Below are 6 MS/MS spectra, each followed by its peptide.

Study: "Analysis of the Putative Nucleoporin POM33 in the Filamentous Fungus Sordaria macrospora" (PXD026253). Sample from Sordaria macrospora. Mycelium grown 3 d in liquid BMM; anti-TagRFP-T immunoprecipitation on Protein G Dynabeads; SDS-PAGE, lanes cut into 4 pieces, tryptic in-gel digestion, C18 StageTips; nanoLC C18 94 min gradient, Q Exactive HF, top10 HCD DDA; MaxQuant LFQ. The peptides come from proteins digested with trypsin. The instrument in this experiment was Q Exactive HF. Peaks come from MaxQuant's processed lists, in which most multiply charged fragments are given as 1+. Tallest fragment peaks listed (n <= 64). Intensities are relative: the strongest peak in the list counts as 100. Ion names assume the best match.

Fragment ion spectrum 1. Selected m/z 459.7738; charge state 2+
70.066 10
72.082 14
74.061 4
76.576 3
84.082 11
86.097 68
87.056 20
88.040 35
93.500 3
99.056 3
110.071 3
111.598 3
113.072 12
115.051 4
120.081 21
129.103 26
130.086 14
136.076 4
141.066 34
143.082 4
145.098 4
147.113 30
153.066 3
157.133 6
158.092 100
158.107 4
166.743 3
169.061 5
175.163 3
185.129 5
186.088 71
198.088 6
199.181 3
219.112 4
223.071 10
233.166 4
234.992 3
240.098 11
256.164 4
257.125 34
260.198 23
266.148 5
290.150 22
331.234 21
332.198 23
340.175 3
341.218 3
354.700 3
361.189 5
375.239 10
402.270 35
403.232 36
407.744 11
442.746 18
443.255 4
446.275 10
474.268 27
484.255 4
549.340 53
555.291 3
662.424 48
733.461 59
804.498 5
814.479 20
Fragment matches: 147.113 = y1 +K | 260.198 = y2 +I | 331.234 = y3 +A | 402.270 = y4 +A | 549.340 = y5 +F | 662.424 = y6 +L | 733.461 = y7 +A | 804.498 = y8 +A | 186.088 = b2 +NA | 257.125 = b3 +A | 129.103 = y1-H2O | 130.086 = y1-NH3 | 169.061 = b2-NH3 | 240.098 = b3-NH3 | 87.056 = a1 | 158.092 = a2 | 143.082 = internal-AA | 157.133 = internal-AL-CO | 185.129 = internal-AL | 219.112 = internal-FA | 256.164 = internal-AAL | 290.150 = internal-FAA | 332.198 = internal-ALF | 403.232 = internal-AALF | 84.082 = immonium K-NH3 | 86.097 = immonium L/I | 120.081 = immonium F
Sequences that fit:
1) NAALFAAIK: firm, 99%
Theoretical neutral mass: 917.5335 Da; Explained intensity: 72%; Measured neutral mass: 917.533 Da

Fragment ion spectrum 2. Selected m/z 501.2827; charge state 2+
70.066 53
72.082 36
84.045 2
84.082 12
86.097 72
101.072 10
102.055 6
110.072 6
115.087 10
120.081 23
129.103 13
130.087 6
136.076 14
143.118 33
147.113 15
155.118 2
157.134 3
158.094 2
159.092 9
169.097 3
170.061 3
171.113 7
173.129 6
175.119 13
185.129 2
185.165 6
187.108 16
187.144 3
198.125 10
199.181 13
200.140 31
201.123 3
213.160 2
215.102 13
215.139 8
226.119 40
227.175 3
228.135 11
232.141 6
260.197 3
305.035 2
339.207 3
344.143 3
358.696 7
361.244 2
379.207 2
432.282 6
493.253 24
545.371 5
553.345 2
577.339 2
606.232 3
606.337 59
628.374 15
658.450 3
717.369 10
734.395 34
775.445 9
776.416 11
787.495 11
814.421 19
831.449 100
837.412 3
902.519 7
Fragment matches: 175.119 = y1 +R | 232.141 = y2 +G | 379.207 = y3 +F | 493.253 = y4 +N | 606.337 = y5 +I | 734.395 = y6 +Q | 831.449 = y7 +P | 171.113 = b2 +GL | 158.094 = y1-NH3 | 717.369 = y6-NH3 | 814.421 = y7-NH3 | 143.118 = a2 | 198.125 = internal-PQ-CO | 200.140 = internal-IN-CO | 226.119 = internal-PQ | 228.135 = internal-IN | 70.066 = immonium P | 84.045 = immonium Q-NH3 | 86.097 = immonium L/I | 101.072 = immonium Q | 120.081 = immonium F
Sequences that fit:
1) GLPQINFGR: good, 90%
Theoretical neutral mass: 1000.5454 Da; Explained intensity: 64%; Measured neutral mass: 1000.551 Da

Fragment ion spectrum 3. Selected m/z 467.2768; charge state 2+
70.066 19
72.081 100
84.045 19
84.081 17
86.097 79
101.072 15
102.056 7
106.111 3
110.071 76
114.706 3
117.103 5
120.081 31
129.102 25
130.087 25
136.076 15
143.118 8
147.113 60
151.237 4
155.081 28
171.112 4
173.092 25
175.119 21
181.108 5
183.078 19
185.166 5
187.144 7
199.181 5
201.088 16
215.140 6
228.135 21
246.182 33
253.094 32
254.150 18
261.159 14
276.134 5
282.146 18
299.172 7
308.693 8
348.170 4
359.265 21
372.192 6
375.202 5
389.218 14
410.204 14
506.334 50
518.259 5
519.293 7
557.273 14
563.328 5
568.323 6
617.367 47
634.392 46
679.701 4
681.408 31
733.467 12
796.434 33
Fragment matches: 147.113 = y1 +K | 246.182 = y2 +V | 359.265 = y3 +L | 506.334 = y4 +F | 634.392 = y5 +Q | 733.467 = y6 +V | 201.088 = b2 +EA | 129.102 = y1-H2O | 130.087 = y1-NH3 | 617.367 = y5-NH3 | 183.078 = b2-H2O | 282.146 = b3-H2O | 410.204 = b4-H2O | 557.273 = b5-H2O | 102.056 = a1 | 173.092 = a2 | 143.118 = internal-AV-CO | 171.112 = internal-AV | 228.135 = internal-VQ | 261.159 = internal-FL | 276.134 = internal-QF | 299.172 = internal-AVQ | 375.202 = internal-VQF | 389.218 = internal-QFL | 72.081 = immonium V | 84.045 = immonium E-H2O | 84.081 = immonium K-NH3 | 86.097 = immonium L/I | 101.072 = immonium Q | 120.081 = immonium F
Sequences that fit:
1) EAVQFLVK: good, 90%
Theoretical neutral mass: 932.5331 Da; Explained intensity: 68%; Measured neutral mass: 932.539 Da

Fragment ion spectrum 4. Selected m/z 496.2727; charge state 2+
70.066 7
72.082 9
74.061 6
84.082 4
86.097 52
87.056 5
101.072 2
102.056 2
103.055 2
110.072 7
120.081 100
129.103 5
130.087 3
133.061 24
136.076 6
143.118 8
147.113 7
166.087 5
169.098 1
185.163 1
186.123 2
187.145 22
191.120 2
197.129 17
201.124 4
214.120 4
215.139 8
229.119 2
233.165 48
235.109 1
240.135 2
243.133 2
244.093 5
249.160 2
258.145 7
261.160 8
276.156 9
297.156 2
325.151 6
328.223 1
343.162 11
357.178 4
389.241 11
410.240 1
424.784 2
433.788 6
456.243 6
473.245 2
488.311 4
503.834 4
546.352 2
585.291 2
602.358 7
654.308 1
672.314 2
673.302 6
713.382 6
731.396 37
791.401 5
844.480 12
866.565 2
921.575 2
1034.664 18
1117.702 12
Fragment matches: 147.113 = y1 +K | 276.156 = y2 +E | 389.241 = y3 +L | 488.311 = y4 +V | 602.358 = y5 +N | 731.396 = y6 +E | 844.480 = y7 +L | 261.160 = b2 +FL | 129.103 = y1-H2O | 130.087 = y1-NH3 | 258.145 = y2-H2O | 713.382 = y6-H2O | 233.165 = a2 | 186.123 = internal-NV-CO | 214.120 = internal-NV | 215.139 = internal-LE-CO | 243.133 = internal-LE | 244.093 = internal-EN | 325.151 = internal-ENV-H2O | 343.162 = internal-ENV | 357.178 = internal-LEN | 456.243 = internal-LENV | 72.082 = immonium V | 84.082 = immonium K-NH3 | 86.097 = immonium L/I | 87.056 = immonium N | 102.056 = immonium E | 120.081 = immonium F
Sequences that fit:
1) FLENVLEK: good, 90%
Theoretical neutral mass: 990.5386 Da; Explained intensity: 67%; Measured neutral mass: 990.531 Da

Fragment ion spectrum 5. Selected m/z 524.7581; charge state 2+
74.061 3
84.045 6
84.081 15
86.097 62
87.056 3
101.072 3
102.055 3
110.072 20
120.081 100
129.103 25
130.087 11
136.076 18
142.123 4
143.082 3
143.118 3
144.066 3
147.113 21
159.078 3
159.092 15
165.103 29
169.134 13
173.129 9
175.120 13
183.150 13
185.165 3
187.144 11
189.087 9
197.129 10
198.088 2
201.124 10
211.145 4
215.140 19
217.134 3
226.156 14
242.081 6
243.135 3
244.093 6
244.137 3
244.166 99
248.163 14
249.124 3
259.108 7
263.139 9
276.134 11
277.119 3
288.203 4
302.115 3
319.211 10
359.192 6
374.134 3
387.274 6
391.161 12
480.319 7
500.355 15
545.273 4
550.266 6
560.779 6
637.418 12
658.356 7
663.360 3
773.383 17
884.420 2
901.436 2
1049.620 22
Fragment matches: 147.113 = y1 +K | 244.166 = y2 +P | 359.192 = y3 +D | 545.273 = y4 +W | 658.356 = y5 +L | 773.383 = y6 +D | 901.436 = y7 +Q | 276.134 = b2 +FQ | 391.161 = b3 +D | 129.103 = y1-H2O | 130.087 = y1-NH3 | 226.156 = y2-H2O | 884.420 = y7-NH3 | 259.108 = b2-NH3 | 374.134 = b3-NH3 | 244.093 = internal-QD | 302.115 = internal-WD | 84.045 = immonium Q-NH3 | 84.081 = immonium K-NH3 | 86.097 = immonium L/I | 101.072 = immonium Q | 120.081 = immonium F | 159.092 = immonium W
Sequences that fit:
1) FQDLWDPK: firm, 99%
Theoretical neutral mass: 1047.5025 Da; Explained intensity: 57%; Measured neutral mass: 1047.502 Da

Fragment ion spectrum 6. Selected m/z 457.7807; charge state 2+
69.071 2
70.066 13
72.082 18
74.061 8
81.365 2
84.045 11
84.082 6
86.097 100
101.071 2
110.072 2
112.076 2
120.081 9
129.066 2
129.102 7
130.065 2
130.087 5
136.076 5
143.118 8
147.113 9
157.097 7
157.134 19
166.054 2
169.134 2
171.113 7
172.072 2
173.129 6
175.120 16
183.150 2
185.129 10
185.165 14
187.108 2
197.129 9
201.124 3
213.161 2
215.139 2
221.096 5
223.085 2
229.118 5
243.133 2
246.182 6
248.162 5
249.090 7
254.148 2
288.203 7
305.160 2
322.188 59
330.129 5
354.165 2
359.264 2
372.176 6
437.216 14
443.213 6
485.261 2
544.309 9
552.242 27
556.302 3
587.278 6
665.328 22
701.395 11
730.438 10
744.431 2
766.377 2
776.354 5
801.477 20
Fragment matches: 147.113 = y1 +K | 246.182 = y2 +V | 359.264 = y3 +L | 730.438 = y6 +EEL | 801.477 = y7 +A | 185.129 = b2 +IA | 443.213 = b4 +EE | 556.302 = b5 +L | 129.102 = y1-H2O | 130.087 = y1-NH3 | 157.134 = a2 | 330.129 = internal-AEE | 354.165 = internal-EEL-H2O | 372.176 = internal-EEL | 485.261 = internal-EELL | 72.082 = immonium V | 84.045 = immonium E-H2O | 84.082 = immonium K-NH3 | 86.097 = immonium L/I
Sequences that fit:
1) IAEELLVK: firm, 99%
Theoretical neutral mass: 913.5484 Da; Explained intensity: 43%; Measured neutral mass: 913.547 Da